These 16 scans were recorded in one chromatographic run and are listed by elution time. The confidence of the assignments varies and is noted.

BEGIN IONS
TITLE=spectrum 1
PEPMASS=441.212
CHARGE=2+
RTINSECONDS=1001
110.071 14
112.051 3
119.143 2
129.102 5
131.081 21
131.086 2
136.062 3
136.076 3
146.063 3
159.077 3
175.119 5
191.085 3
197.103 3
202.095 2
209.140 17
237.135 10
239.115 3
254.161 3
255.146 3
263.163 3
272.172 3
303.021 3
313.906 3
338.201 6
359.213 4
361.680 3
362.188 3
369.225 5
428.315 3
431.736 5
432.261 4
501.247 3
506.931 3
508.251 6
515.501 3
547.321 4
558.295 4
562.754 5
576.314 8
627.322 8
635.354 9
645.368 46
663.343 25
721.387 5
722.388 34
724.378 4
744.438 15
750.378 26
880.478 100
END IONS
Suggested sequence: MSSGSGSLR
ID confidence: high
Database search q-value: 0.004
Neutral mass: 880.409 Da
Ions assigned: y1 at 175.119; a2 at 191.085; y4 at 432.261; y6-H2O at 558.295; y6 at 576.314; y7 at 663.343; y8 at 750.378

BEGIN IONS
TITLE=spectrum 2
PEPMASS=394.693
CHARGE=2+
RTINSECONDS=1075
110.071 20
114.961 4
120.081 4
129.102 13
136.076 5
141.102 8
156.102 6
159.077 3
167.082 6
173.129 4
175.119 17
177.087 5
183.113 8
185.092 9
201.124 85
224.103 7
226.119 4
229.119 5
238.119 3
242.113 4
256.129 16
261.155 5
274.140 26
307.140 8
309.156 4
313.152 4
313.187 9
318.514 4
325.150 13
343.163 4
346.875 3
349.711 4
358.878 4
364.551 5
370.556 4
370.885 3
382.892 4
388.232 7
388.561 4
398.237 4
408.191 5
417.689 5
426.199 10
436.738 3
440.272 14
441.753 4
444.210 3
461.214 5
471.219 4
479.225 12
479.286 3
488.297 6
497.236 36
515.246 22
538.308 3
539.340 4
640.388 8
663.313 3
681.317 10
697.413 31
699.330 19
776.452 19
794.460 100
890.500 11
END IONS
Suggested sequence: GTPSATPAS
ID confidence: low
Also possible: ASPSTASPA, very low; IDSGAAPSA, very low
More than one peptide fits the precursor and some of the fragments.
Neutral mass: 787.371 Da
Ions assigned, assuming the first: b2 at 159.077; y2 at 177.087; b3-H2O at 238.119; b3 at 256.129; y3 at 274.140; b4-H2O at 325.150; b4 at 343.163; b6-H2O at 497.236; b6 at 515.246

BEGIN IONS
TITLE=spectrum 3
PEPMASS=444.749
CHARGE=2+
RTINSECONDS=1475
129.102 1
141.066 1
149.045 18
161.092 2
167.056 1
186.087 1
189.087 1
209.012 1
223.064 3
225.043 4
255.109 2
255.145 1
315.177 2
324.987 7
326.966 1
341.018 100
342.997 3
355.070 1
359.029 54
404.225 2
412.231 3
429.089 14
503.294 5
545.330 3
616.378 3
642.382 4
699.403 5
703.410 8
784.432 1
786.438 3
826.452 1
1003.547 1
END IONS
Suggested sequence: NASIVAASR
ID confidence: high
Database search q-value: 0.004
Neutral mass: 887.483 Da
Ions assigned: b2 at 186.087; b3-H2O at 255.109; y3-H2O at 315.177; y4 at 404.225; y5 at 503.294; y6 at 616.378; y7 at 703.410

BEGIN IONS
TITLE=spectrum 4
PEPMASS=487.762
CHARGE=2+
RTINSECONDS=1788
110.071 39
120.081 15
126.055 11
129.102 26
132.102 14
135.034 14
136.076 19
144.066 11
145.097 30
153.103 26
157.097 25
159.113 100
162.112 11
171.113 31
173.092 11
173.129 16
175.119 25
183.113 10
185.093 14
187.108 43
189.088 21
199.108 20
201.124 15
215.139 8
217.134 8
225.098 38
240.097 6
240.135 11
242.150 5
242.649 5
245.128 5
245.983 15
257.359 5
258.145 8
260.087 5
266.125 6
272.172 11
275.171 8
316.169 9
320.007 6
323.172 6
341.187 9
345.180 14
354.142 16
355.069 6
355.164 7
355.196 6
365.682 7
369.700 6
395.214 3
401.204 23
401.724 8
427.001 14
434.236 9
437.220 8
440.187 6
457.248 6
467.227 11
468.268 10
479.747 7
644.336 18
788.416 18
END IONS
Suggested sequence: none found
Neutral mass: 973.509 Da

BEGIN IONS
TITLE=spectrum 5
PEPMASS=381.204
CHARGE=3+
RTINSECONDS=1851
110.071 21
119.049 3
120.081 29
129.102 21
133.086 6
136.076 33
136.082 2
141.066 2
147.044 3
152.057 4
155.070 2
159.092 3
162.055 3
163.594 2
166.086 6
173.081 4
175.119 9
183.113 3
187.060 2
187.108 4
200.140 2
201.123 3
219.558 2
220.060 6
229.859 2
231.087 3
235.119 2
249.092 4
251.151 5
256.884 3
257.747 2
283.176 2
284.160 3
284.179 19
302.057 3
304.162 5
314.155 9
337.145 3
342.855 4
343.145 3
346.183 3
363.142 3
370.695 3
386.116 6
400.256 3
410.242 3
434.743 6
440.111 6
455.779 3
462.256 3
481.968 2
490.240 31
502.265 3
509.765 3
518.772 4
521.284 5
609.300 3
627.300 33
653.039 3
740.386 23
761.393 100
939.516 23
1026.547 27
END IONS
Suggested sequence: MAKALHRMSP
ID confidence: high
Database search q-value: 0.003
Neutral mass: 1140.590 Da
Ions assigned: Imm-H at 110.071; y5++ at 314.155; y6++ at 370.695; y4 at 490.240; y5-H2O at 609.300; y5 at 627.300; y6 at 740.386; b8 at 939.516; b9 at 1026.547

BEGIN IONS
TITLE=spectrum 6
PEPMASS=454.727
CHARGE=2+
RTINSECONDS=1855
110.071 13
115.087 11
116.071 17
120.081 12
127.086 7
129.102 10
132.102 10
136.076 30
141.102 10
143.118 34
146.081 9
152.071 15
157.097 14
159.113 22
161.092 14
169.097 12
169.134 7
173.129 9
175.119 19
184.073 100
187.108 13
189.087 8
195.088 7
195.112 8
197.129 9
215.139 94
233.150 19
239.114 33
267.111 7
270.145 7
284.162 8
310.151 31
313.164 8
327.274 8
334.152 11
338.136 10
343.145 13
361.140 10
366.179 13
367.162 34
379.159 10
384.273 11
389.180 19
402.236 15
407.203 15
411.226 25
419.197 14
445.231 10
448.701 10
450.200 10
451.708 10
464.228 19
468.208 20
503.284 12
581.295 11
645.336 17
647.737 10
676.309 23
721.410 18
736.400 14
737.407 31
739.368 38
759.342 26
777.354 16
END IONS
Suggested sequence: THAPPGDTL
ID confidence: high
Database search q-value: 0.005
Neutral mass: 907.439 Da
Ions assigned: Imm-H at 110.071; y1 at 132.102; y2-H2O at 215.139; y2 at 233.150; b2 at 239.114; b3 at 310.151; internal PPGD at 367.162; b8++ at 389.180; b4 at 407.203; internal PPGDT at 468.208; y6-H2O at 581.295; b7 at 676.309; b8-H2O at 759.342; b8 at 777.354

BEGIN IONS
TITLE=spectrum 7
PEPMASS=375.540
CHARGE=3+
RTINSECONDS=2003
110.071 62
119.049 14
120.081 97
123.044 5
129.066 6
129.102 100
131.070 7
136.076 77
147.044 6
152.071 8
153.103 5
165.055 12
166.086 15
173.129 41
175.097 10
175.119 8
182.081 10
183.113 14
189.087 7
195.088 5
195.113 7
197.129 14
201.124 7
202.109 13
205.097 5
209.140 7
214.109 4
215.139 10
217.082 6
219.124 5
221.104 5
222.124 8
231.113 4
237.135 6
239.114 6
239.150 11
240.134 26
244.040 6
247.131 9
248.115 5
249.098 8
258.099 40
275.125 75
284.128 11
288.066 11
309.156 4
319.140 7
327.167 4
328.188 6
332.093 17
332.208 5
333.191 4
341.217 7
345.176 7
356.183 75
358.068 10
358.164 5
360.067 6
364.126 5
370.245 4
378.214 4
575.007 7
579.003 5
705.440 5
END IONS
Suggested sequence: not identified
Neutral mass: 1123.598 Da

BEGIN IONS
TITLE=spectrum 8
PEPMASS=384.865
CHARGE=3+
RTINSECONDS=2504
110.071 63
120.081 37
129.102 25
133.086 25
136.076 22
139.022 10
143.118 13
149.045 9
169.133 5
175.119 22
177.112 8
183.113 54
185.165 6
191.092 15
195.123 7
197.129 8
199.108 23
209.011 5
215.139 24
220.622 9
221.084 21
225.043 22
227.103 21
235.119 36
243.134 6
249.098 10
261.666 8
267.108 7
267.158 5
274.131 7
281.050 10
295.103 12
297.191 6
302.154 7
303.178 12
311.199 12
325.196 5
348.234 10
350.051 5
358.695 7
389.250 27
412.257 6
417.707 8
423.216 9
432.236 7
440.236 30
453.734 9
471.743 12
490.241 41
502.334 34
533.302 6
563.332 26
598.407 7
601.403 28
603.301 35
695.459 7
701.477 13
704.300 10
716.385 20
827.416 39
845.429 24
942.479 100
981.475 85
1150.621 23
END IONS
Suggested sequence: (-17.03)-QVPEQERQR
ID confidence: moderate
Neutral mass: 1151.573 Da
Ions assigned: y1 at 175.119; a2 at 183.113; y2 at 303.178; y5++ at 358.695; y6++ at 423.216; y7++ at 471.743; y5 at 716.385; y6-H2O at 827.416; y6 at 845.429; y7 at 942.479

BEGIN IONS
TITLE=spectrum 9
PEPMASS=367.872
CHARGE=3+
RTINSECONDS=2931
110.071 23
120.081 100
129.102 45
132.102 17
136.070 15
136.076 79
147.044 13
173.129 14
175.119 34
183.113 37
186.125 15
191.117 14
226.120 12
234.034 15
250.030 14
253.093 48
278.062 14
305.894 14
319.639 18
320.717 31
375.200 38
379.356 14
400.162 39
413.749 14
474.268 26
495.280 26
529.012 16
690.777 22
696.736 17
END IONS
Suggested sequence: none found
Neutral mass: 1100.594 Da

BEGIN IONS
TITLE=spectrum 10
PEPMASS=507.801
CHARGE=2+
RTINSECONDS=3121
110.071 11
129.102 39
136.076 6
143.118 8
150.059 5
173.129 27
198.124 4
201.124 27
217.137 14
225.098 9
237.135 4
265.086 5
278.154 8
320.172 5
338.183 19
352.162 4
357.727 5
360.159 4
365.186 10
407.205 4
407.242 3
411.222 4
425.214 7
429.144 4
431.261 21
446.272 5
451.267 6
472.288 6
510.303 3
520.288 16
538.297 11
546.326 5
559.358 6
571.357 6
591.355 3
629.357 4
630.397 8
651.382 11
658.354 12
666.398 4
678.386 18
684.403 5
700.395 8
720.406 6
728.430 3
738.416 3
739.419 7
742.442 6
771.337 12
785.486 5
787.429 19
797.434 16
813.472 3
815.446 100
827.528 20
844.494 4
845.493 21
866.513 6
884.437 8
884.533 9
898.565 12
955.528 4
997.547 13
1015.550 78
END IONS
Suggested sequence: unidentified
Neutral mass: 1013.587 Da

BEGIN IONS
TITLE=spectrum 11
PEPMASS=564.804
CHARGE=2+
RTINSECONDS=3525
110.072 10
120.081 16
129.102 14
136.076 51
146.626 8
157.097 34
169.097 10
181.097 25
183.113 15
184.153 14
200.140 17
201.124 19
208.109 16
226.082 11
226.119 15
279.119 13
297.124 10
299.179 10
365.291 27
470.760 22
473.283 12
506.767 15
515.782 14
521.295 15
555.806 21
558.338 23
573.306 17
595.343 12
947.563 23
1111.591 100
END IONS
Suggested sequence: no reliable match
Neutral mass: 1127.593 Da

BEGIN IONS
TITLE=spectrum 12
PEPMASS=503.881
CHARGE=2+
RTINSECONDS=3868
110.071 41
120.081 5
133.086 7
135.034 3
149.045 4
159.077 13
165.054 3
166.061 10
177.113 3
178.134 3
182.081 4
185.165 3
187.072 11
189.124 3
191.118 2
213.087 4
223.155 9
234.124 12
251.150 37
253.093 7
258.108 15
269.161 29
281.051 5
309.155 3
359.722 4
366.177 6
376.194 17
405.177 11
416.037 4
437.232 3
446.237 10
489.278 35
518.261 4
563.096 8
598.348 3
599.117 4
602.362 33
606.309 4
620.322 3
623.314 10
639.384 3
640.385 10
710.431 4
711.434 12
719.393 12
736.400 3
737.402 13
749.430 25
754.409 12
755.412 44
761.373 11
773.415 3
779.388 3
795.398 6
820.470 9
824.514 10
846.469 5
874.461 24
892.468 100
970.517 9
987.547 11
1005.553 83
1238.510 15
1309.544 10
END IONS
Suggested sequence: no confident match
Neutral mass: 1005.747 Da
Part of the spectrum fits: DAAFIIGSGR [z=2] - b2 at 187.072; b3 at 258.108; y4 at 376.194; b4 at 405.177; y5 at 489.278; b5 at 518.261; y6 at 602.362; y7 at 749.430; y8 at 820.470

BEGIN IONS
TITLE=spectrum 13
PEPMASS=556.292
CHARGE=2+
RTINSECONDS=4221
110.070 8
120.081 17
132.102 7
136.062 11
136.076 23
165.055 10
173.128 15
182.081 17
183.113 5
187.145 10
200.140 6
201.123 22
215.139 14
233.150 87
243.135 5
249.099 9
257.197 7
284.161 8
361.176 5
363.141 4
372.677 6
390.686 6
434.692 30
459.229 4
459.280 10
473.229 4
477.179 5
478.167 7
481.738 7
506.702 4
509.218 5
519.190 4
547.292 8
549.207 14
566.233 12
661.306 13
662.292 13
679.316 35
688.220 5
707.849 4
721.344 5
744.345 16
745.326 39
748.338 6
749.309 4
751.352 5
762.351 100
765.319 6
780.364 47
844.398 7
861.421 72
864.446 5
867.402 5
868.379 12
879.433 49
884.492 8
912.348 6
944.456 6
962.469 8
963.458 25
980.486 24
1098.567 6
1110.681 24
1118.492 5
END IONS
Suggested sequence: QHNDALTVTL
ID confidence: high
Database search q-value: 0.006
Neutral mass: 1110.569 Da
Ions assigned: Imm-H at 110.070; y1 at 132.102; internal TV-CO at 173.128; internal TV-H2O at 183.113; internal TV at 201.123; y2-H2O at 215.139; y2 at 233.150; b2-NH3 at 249.099; b3-NH3 at 363.141; b7++ at 390.686; b4-NH3 at 478.167; b9-H2O++ at 481.738; parent-H2O++ at 547.292; b5-NH3 at 549.207; b5 at 566.233; b6-H2O at 661.306; b6-NH3 at 662.292; b6 at 679.316; b7-H2O at 762.351; b7 at 780.364; b8-H2O at 861.421; b8 at 879.433; b9-H2O at 962.469; b9-NH3 at 963.458; b9 at 980.486

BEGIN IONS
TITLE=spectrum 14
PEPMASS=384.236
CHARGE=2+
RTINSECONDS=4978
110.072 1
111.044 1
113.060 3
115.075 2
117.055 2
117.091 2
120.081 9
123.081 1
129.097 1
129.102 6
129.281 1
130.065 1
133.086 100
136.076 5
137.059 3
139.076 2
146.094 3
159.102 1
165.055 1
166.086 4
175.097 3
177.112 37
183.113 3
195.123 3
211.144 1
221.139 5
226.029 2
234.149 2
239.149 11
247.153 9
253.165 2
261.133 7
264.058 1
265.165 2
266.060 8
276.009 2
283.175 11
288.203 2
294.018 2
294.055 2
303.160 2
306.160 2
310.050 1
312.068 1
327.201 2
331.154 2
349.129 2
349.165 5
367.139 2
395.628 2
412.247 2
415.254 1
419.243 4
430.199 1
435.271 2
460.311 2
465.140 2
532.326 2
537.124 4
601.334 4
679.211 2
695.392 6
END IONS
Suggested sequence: unknown
Neutral mass: 766.457 Da

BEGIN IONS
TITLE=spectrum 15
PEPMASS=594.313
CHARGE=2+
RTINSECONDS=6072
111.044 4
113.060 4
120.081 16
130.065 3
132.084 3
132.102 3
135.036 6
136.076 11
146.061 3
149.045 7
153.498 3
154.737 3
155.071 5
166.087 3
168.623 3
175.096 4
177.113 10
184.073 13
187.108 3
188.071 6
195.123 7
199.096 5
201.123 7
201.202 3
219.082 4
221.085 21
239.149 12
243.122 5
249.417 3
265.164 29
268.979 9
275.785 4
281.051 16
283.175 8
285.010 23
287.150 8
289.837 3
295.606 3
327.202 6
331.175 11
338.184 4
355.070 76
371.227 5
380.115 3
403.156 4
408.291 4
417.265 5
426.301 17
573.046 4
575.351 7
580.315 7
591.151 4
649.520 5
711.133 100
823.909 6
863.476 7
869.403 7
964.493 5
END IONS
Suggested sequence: no confident match
Neutral mass: 1186.611 Da

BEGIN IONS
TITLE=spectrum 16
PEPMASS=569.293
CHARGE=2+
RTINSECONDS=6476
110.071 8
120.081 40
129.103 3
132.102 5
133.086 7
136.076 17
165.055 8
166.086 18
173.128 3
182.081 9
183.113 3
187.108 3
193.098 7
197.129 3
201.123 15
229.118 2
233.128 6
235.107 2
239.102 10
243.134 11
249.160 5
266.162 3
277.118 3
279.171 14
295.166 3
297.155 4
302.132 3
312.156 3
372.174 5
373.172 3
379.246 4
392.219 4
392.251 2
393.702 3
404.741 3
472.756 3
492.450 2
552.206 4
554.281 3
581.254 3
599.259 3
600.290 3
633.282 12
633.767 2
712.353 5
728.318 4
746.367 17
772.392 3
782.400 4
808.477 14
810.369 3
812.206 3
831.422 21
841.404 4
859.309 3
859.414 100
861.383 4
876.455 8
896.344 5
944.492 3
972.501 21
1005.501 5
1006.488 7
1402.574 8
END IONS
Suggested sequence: KHSMDFLLF
ID confidence: high
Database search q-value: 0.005
Neutral mass: 1136.571 Da
Ions assigned: Imm-H at 110.071; Imm-F at 120.081; y1 at 166.086; b2 at 266.162; y2 at 279.171; y3 at 392.251; b5-H2O at 581.254; b5 at 599.259; b6-H2O at 728.318; a7 at 831.422; b7-H2O at 841.404; b7 at 859.414; b8 at 972.501

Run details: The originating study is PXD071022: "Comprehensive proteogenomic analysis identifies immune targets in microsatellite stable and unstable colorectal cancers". Taxonomy: Homo sapiens. Sample details: material: primary tumor tissue (colon); clinical group: colorectal adenocarcinoma; extract: HLA class I peptides (W6/32 immunoprecipitation). No protease step here; the peptides were measured undigested. These spectra were measured on Orbitrap Ascend.